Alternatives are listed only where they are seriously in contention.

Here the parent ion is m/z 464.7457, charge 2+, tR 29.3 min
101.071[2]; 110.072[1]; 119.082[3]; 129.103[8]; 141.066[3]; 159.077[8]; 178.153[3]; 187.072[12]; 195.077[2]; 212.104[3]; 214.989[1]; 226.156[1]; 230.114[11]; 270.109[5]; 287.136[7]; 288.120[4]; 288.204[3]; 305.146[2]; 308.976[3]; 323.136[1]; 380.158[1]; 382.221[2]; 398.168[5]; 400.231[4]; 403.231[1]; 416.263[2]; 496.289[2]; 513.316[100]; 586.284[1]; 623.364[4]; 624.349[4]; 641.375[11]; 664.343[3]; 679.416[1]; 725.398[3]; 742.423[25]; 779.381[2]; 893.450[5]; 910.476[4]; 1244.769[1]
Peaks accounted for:
y4 513.316
y6 742.423
b2 187.072
internal-TQ 230.114
y5 641.375
a2 159.077
b3-H2O 270.109
b4-H2O 398.168
b3 288.120
y5-NH3 624.349
internal-TQ-H2O 212.104
y2 288.204
y6-NH3 725.398
y4-NH3 496.289
b7-H2O 779.381
internal-PQR 382.221
y3 416.263
imm Q 101.071
Best hit: GETQPQRL
Certainty: high, 99%
Also possible: none close
Modified residues: none; Theoretical neutral mass: 927.4774 Da; Mass error: -0.6 ppm; Matched intensity: 77%; Cleavages seen: 5 of 7; Protein match: Mediator of DNA damage checkpoint protein 1 (MDC1, Q14676); Protein positions: 155-162; Organism: Homo sapiens; Neutral mass: 927.477 Da; Residues the ladder does not order: G1-E2, R7-L8

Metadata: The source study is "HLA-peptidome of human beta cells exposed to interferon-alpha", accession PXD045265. The sample was taken from Homo sapiens. Sample details: strain: ECN90 beta-cell line; material: pancreatic beta cells; treatment: interferon-alpha; fraction: odd HPLC fractions pool. The peptides were measured without protease digestion. Run on Q Exactive HF.